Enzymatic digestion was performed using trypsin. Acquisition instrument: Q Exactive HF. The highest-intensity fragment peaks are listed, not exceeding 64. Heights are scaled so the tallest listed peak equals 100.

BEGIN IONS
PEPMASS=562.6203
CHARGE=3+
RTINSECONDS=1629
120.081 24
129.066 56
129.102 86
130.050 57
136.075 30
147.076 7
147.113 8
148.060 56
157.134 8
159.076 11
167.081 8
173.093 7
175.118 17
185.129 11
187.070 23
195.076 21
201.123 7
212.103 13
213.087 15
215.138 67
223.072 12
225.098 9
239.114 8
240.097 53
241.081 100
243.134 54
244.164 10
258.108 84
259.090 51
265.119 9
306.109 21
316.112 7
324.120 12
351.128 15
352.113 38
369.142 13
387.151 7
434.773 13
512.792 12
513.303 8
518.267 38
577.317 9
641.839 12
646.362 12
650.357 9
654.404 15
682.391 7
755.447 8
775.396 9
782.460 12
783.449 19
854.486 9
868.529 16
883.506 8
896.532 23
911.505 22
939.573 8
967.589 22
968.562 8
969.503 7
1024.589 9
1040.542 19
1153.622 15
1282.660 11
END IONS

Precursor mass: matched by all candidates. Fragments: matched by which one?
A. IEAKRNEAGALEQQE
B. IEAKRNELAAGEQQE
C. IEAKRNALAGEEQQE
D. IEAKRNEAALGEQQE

C; IEAKRNALAGEEQQE. b and y ions with a match: 8 for A, 6 for B, 10 for C and 6 for D.

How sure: confident
Marked peaks: [(258.108, "y2-H2O"), (215.138, "a2"), (130.050, "y1-H2O"), (148.060, "y1"), (243.134, "b2"), (259.090, "y2-NH3"), (896.532, "b8"), (783.449, "b7"), (868.529, "a8"), (1153.622, "b11"), (512.792, "b10++"), (641.839, "b12++"), (1282.660, "b12"), (577.317, "b11++"), (1024.589, "b10"), (755.447, "a7"), (316.112, "internal GEE"), (387.151, "y3-NH3")]